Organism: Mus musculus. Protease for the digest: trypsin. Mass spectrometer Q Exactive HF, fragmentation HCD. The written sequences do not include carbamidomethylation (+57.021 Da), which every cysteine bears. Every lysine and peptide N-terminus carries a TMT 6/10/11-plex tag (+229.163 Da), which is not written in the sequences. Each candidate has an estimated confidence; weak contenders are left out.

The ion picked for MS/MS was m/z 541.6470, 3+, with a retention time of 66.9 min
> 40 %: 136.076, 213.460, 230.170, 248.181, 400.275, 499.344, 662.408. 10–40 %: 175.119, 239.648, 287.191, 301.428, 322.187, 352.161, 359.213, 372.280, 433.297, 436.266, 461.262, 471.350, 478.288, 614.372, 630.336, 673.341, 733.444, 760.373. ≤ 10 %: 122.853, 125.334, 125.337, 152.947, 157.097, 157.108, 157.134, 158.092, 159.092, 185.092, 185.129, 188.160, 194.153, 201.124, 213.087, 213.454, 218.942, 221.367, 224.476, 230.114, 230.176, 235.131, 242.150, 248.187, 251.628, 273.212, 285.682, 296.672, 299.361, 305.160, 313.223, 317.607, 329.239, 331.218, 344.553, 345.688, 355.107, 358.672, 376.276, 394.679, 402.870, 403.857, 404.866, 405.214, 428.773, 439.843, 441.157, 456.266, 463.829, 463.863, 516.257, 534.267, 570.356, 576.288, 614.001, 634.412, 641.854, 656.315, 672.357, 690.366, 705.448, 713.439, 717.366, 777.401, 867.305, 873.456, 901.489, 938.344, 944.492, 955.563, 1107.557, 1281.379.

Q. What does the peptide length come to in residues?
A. The peptide has 12 residues.

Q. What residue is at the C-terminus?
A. Arginine, symbol R.

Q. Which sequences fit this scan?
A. GIVYAISPDRFR
Est. probability: 99%
Close rivals: -

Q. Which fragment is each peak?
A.
499.34  b3
136.08  imm(Y)
662.41  b4
400.28  b2
230.17  intact tag
733.44  b5
372.28  a2
322.19  y2
175.12  y1
760.37  y6-NH3
461.26  y3-NH3
239.65  y3²⁺
673.34  y5-NH3
287.19  b1
471.35  a3
478.29  y3
305.16  y2-NH3
634.41  a4
873.46  y7-NH3
705.45  a5
345.69  y5²⁺
576.29  y4-NH3
1107.56  y9-NH3
777.40  y6
516.26  int(PDRF)
944.49  y8-NH3
158.09  y1-NH3
672.36  y5-H2O
213.09  int(PD)
157.13  int(AI-CO)
201.12  int(IS)
185.09  int(SP)
185.13  int(AI)
690.37  y5
157.11  y1-H2O
157.10  int(SP-CO)

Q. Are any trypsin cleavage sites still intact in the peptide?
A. After R10; 1 in total.

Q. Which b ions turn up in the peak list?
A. b1, b2, b3, b4 and b5.